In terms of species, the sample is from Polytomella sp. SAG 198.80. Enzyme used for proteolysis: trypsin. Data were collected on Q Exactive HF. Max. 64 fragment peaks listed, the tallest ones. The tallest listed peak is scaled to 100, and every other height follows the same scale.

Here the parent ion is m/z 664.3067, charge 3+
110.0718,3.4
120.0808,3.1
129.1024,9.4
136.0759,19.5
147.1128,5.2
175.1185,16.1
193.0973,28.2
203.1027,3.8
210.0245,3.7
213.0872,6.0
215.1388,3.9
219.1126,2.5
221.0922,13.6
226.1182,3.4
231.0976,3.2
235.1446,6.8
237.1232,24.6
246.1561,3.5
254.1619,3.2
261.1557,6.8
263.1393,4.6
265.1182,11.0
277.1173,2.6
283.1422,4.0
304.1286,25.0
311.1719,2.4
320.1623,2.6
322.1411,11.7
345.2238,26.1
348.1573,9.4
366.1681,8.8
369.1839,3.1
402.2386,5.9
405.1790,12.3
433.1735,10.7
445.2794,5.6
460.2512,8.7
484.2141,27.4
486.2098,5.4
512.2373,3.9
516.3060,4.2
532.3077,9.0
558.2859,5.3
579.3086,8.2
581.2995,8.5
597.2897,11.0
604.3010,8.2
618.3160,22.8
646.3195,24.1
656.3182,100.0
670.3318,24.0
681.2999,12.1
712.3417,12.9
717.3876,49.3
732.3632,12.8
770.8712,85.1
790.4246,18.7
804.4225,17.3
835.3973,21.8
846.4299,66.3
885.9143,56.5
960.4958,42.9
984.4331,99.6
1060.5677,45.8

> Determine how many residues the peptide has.
Length: 18 residues.

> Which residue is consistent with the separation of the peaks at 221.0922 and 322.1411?
The spacing comes out at 101.0489. That corresponds to threonine (T), residue mass 101.0477.

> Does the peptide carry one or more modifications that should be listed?
None.

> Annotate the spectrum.
175.1185 -> y1 +R | 246.1561 -> y2 +A | 345.2238 -> y3 +V | 460.2512 -> y4 +D | 618.3160 -> y6 +GT | 732.3632 -> y7 +N | 770.8712 -> y14^2 | 835.3973 -> y15^2 +E | 885.9143 -> y16^2 +T | 221.0922 -> b2 +GY | 322.1411 -> b3 +T | 656.3182 -> y12-NH3^2 | 304.1286 -> b3-H2O | 433.1735 -> b4-H2O | 193.0973 -> a2 | 203.1027 -> int(TE-CO) | 213.0872 -> int(PD) | 231.0976 -> int(TE) | 237.1232 -> int(YT-CO) | 254.1619 -> int(PR) | 265.1182 -> int(YT) | 484.2141 -> int(DPRD) | 136.0759 -> imm. Y

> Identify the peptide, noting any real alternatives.
GYTEPDPRDDLNGTDVAR, high

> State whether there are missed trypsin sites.
After R8; 1 in total.